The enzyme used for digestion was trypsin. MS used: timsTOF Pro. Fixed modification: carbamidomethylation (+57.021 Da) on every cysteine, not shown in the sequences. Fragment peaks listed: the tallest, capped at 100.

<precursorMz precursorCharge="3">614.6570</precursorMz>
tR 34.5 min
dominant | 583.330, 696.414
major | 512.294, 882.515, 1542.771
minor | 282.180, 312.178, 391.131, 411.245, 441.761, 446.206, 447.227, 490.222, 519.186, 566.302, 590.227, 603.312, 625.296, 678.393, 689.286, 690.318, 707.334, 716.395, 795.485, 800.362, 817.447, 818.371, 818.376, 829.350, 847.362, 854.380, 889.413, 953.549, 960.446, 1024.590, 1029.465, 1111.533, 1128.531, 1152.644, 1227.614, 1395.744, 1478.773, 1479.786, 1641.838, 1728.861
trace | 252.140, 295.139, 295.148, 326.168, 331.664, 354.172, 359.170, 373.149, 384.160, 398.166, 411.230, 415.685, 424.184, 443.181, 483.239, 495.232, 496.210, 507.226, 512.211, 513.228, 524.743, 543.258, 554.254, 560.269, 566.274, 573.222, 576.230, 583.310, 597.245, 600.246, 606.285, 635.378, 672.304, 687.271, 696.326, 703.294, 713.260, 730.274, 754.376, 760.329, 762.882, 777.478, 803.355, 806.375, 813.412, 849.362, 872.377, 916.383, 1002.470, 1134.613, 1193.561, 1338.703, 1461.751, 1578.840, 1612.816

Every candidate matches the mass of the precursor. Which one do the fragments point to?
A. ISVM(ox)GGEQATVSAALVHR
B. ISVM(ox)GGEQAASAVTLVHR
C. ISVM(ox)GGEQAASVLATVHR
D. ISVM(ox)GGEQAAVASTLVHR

Selected: C, ISVM(ox)GGEQAASVLATVHR. Totals of matched b and y ions: 14 for A, 18 for B, 21 for C and 17 for D.

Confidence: 99%
Matched peaks:
696.414: y6
583.330: y5
512.294: y4
1542.771: y15
882.515: y8
1029.465: b11-H2O
795.485: y7
953.549: y9
1024.590: y10
889.413: b9
1728.861: y17
1395.744: y14
1641.838: y16
818.371: b8
391.131: M(ox)GGE internal
411.245: y3
800.362: b8-H2O
690.318: b7
312.178: y2
960.446: b10
447.227: b4
282.180: b3-H2O
1479.786: y15-CH4SO isotope
1128.531: b12-H2O
566.302: y5-NH3
441.761: y8 2+
1152.644: y11
1478.773: y15-CH4SO
754.376: b8-CH4SO
762.882: y15-H2O 2+
672.304: b7-H2O
543.258: b6-H2O
777.478: y7-H2O
1338.703: y13
872.377: b9-NH3
295.148: y2-NH3